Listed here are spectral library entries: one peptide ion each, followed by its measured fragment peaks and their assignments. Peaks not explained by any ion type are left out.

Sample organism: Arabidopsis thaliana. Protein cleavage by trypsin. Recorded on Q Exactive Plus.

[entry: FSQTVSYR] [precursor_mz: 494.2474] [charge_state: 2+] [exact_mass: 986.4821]
# Ion m/z,Int.,ion
72.081,612,imm. V
74.061,53,imm. T
84.045,132,imm. Q-NH3
101.071,288,imm. Q
120.081,1000,imm. F
136.076,50,imm. Y
175.119,188,y1
207.113,230,a2
217.097,43,b2-H2O
235.108,93,b2
345.155,49,b3-H2O
368.192,128,y6-H2O++
425.214,215,y3
524.283,160,y4
625.330,399,y5
736.365,78,y6-NH3
753.389,221,y6
822.415,54,y7-H2O
823.400,50,y7-NH3
840.422,190,y7
Reliability: 0.99

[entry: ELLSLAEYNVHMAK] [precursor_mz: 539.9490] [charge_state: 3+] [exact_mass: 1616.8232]
# Ion m/z,Int.,ion
129.102,606,y1-H2O
130.086,169,y1-NH3
136.076,477,imm. Y
147.113,266,y1
157.133,148,internal LA-CO
173.093,209,internal AE-CO
185.128,176,internal LA
201.087,309,internal AE
201.123,588,y2-NH3
215.139,1000,a2
218.151,105,y2
225.123,145,b2-H2O
243.134,331,b2
269.107,112,internal HM
272.160,156,internal SLA
278.113,67,internal YN
340.142,71,internal HMA
349.190,195,y3
425.240,101,b4-H2O
486.249,406,y4
514.244,90,internal YNVH
531.754,256,y9++
585.320,137,y5
631.808,85,y11++
699.361,255,y6
862.424,414,y7
991.469,260,y8
1062.500,520,y9
Reliability: 0.99

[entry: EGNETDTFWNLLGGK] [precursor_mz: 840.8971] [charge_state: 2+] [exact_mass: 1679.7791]
# Ion m/z,Int.,ion
120.081,279,imm. F
129.102,286,y1-H2O
130.087,115,y1-NH3
147.113,195,y1
159.091,141,imm. W
169.060,193,b2-H2O
172.072,94,internal GN
187.072,97,b2
187.107,76,y2-NH3
204.134,201,y2
216.098,72,internal NE-CO
217.082,58,internal TD
226.083,124,internal NE-H2O
228.134,90,internal NL
244.092,205,internal NE
261.156,1000,y3
283.104,592,b3-H2O
284.087,63,b3-NH3
301.111,232,b3
374.240,505,y4
402.162,55,a4
412.146,163,b4-H2O
430.155,95,b4
448.196,83,internal FWN
487.324,237,y5
513.193,127,b5-H2O
584.339,77,y6-NH3
601.367,395,y6
729.271,80,b7-H2O
787.445,521,y7
934.515,324,y8
1035.560,308,y9
1150.591,386,y10
1251.637,395,y11
1380.685,77,y12
Reliability: 0.99